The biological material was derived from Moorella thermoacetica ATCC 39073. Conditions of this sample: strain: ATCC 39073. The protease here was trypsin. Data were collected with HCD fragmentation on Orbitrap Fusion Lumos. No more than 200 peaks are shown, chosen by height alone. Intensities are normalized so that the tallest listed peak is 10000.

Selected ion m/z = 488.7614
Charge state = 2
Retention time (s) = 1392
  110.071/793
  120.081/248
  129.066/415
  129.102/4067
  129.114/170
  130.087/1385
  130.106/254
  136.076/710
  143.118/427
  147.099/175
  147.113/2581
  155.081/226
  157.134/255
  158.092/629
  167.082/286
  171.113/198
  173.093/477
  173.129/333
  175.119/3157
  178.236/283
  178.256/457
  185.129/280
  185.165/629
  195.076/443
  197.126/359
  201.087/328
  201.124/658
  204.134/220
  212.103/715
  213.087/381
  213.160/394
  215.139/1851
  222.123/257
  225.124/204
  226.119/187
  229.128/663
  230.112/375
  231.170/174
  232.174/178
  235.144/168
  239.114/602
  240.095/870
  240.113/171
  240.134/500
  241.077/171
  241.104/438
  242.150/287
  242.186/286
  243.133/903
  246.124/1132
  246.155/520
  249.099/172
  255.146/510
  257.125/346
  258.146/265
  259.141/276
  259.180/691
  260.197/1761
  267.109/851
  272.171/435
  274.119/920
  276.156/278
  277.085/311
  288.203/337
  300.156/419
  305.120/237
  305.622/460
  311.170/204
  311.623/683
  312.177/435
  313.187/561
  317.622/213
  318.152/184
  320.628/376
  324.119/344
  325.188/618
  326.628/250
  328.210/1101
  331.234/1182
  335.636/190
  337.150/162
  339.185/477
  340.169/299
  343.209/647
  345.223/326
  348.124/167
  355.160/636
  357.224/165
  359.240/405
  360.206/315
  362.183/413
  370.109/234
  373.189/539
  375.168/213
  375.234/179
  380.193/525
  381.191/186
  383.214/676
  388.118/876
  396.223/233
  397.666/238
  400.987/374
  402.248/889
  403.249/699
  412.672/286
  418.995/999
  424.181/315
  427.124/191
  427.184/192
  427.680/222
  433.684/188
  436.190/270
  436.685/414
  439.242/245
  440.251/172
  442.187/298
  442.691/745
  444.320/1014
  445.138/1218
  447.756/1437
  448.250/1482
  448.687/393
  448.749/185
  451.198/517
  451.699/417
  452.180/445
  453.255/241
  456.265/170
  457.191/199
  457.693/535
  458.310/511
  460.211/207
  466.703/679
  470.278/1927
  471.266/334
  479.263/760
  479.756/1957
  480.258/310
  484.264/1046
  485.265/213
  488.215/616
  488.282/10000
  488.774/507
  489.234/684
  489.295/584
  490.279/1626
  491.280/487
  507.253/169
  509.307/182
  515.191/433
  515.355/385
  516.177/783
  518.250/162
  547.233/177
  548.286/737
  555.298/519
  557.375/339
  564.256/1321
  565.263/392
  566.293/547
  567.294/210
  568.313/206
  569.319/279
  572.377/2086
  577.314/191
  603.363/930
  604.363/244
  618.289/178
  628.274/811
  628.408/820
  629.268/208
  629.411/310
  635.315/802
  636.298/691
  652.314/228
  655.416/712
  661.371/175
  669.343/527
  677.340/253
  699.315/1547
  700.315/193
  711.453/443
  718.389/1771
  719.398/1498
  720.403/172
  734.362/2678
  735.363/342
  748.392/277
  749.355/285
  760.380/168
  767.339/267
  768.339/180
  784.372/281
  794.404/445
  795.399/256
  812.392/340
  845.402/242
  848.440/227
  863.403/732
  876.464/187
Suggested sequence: QEM(ox)GALALK [almost certain]
Chemical formula: C41H73N11O14S | Precursor error: +2.4 ppm | Explained intensity: 23% | Backbone bonds with an ion: 7 of 8 | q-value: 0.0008 | Neutral mass: 975.508 Da | Order taken from the database: Q1-E2
What each peak is: 129.102 y1-H2O | 130.087 y1-NH3 | 130.106 y1-H2O 13C | 147.113 y1 | 230.112 a2 | 240.095 b2-H2O | 242.150 int(GAL) | 242.186 y2-H2O | 260.197 y2 | 313.187 int(GALA) | 328.210 y7-CH4SO++ | 331.234 y3 | 360.206 y7++ | 388.118 b3-NH3 | 444.320 y4 | 445.138 b4-NH3 | 479.756 precursor-H2O++ | 480.258 precursor-H2O++ 13C | 515.191 b5-H2O | 515.355 y5 | 516.177 b5-NH3 | 572.377 y6 | 628.274 b6-H2O | 655.416 y7-CH4SO | 699.315 b7-H2O | 700.315 b7-H2O 13C | 812.392 b8-H2O